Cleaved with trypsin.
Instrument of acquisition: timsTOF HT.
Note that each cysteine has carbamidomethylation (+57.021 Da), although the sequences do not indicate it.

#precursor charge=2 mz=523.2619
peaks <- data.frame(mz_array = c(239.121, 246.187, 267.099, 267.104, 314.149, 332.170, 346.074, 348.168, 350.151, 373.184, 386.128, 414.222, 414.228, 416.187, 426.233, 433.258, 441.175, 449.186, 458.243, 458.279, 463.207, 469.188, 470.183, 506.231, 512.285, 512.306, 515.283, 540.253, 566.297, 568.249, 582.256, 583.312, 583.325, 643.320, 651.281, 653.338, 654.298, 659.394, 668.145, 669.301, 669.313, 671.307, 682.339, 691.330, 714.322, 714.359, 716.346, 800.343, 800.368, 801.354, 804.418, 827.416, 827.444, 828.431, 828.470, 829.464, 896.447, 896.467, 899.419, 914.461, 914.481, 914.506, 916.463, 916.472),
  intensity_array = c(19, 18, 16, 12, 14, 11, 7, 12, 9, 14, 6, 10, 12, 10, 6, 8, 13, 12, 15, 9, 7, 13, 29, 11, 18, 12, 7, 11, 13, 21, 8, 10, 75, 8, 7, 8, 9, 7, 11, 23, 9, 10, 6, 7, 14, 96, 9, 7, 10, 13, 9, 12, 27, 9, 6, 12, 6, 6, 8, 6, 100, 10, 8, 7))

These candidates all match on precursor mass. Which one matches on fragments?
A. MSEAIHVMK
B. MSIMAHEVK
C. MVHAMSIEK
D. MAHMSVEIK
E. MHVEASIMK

Option B, MSIMAHEVK.

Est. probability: 0.99
Fragment assignments:
m/z 246.187: y2
m/z 314.149: b3-H2O
m/z 332.170: b3
m/z 414.228: y7²⁺
m/z 463.207: b4
m/z 469.188: int MAHE
m/z 512.285: y4
m/z 566.297: y5-NH3
m/z 583.325: y5
m/z 671.307: b6
m/z 714.359: y6
m/z 800.343: b7
m/z 827.444: y7
m/z 896.467: y8-H2O
m/z 899.419: b8
m/z 914.481: y8